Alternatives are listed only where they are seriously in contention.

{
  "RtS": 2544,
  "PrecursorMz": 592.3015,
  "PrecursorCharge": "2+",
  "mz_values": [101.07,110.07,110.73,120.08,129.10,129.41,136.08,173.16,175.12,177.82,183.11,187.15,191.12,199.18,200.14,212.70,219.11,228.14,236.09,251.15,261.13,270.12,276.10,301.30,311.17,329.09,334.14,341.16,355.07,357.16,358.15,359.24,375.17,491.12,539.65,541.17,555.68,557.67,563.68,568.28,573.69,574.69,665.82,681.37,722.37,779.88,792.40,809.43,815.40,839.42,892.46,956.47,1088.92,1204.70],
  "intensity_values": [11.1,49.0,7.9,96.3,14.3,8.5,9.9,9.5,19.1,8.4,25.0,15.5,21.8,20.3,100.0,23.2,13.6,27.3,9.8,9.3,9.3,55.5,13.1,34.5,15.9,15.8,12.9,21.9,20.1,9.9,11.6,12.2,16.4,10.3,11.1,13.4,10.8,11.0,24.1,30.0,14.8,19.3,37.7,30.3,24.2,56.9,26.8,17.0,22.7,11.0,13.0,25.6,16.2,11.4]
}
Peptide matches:
1) NLM[+15.9949]QLNLAHN, confident, 99%
Mods: oxidation on M3; Chemical formula: C49H82N16O16S; Precursor mass error: +5.8 ppm; Explained intensity: 39%; Observed mass: 1182.588 Da; Peptide ends: one end was not made by the enzyme; Order taken from the database: N1-L2, N6-L7, H9-N10
Annotation: Imm-Q (101.07) | Imm-H (110.07) | a2 (200.14) | b2 (228.14) | y2 (270.12) | b3-CH4SO (311.17) | y3 (341.16) | b3-H2O (357.16) | b3-NH3 (358.15) | b3 (375.17) | y5 (568.28) | y6 (681.37) | y7-NH3 (792.40) | y7 (809.43) | y8-CH4SO (892.46) | y8 (956.47)

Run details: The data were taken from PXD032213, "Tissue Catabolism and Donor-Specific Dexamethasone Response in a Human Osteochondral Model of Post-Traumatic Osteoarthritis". Sample species: Homo sapiens. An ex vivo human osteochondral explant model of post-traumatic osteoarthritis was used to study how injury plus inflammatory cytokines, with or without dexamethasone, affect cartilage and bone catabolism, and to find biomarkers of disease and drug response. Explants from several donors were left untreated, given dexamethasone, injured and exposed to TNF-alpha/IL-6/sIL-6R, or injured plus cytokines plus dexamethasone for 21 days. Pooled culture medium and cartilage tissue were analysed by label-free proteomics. Recorded for this sample: material: articular cartilage; clinical group: normal (Collins grade 0-1); treatment: no treatment; time: 21 days culture; medium: low-glucose phenol red-free DMEM. Digestion protease: trypsin. Mass spectrometer: Q Exactive HF-X. Fragmentation method: HCD.